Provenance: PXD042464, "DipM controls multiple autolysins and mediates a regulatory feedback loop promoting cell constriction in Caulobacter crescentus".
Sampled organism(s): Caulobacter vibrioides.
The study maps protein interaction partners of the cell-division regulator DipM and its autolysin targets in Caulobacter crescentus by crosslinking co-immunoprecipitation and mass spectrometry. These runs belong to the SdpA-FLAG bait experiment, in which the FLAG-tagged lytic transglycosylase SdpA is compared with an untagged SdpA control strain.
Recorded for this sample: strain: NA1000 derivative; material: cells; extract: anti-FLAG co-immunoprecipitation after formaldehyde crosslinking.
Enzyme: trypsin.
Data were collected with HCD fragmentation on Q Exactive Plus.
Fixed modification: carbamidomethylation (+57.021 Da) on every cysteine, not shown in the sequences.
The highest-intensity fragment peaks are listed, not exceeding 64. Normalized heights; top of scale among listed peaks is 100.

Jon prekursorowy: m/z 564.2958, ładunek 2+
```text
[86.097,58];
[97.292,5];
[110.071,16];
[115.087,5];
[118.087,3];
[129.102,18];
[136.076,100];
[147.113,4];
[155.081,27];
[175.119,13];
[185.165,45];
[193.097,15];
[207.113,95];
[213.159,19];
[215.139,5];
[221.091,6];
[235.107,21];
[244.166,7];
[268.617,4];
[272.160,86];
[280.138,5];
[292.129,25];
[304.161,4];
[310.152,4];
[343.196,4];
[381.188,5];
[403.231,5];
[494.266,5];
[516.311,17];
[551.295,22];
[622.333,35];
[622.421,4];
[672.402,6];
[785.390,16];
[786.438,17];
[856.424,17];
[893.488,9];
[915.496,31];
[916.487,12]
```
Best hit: AYGALTHAAPGV 99%
Modifications: none | Chemical formula: C51H78N14O15 | Precursor mass error: -0.1 ppm | Backbone bonds with an ion: 6 of 11 | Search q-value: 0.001 | Measured neutral mass: 1126.577 Da | Cleavage: one end was not made by the enzyme | Residues whose order the peaks leave open: A1-Y2, A4-T6, H7-A8, P10-G11
Peak annotations: Y immonium at 136.076 | a2 at 207.113 | y3 at 272.160 | L/I immonium at 86.097 | internal PG at 155.081 | b3 at 292.129 | y6 at 551.295 | b2 at 235.107 | b9 at 856.424 | b8 at 785.390 | H immonium at 110.071 | internal YG-28 at 193.097 | y10 at 893.488 | internal YG at 221.091 | internal HAA at 280.138 | internal THAA at 381.188 | internal LT at 215.139 | y4 at 343.196 | internal THA at 310.152 | y1 at 118.087